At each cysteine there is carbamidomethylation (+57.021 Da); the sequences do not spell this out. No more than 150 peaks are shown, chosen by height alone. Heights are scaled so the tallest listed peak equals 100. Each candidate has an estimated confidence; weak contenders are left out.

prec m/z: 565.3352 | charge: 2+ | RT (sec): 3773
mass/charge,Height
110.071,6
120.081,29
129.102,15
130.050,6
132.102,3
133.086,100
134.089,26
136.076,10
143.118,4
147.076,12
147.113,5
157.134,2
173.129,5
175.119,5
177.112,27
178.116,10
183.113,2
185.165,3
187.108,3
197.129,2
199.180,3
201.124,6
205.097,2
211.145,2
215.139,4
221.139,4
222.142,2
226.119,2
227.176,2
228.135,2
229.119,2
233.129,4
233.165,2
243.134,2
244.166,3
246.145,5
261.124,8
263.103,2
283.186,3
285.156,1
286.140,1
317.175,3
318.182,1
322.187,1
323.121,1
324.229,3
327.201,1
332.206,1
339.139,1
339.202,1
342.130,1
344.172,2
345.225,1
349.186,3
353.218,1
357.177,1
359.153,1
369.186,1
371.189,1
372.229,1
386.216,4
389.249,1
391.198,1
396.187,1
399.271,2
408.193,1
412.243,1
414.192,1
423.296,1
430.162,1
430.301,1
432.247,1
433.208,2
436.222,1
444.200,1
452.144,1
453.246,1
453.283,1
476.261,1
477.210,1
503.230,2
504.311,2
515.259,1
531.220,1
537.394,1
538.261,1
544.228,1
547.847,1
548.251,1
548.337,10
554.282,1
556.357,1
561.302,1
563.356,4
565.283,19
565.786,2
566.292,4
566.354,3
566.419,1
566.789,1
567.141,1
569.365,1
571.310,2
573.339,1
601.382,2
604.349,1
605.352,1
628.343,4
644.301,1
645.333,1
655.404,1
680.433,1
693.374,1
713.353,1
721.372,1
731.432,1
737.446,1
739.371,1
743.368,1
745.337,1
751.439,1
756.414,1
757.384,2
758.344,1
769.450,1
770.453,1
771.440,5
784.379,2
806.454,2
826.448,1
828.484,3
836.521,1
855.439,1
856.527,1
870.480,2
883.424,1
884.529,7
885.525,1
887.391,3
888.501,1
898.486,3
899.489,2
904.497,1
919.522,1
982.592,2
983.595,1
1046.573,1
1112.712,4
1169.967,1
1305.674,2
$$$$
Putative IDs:
  FGLDKPLIVQ, 95%
Molecular formula: C54H88N12O14
Calculated monoisotopic mass: 1128.6543 Da
Explained intensity: 16%
Bonds covered: 7 of 9
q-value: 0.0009
Neutral mass: 1128.656 Da
Termini: one end was not made by the enzyme
Ion assignments: F immonium = 120.081 | y1-NH3 = 130.050 | y1 = 147.076 | b2 = 205.097 | y2-H2O = 228.135 | y2-NH3 = 229.119 | y2 = 246.145 | b4 = 433.208 | b5 = 561.302 | y5 = 569.365 | y6-NH3 = 680.433 | b7 = 771.440 | a8 = 856.527 | b8 = 884.529 | b8 M+1 = 885.525 | y9 = 982.592 | y9 M+1 = 983.595

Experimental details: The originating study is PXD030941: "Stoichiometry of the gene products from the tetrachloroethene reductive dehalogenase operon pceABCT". Sonication lysis, ultracentrifugation into soluble and membrane fractions, RapiGest, reduction/alkylation, Trypsin/LysC digestion, C18 stage tip; nanoLC C18 150 min gradient on Orbitrap Exploris 480, DDA top10 HCD. Protein digestion was performed with trypsin. The instrument was Orbitrap Exploris 480.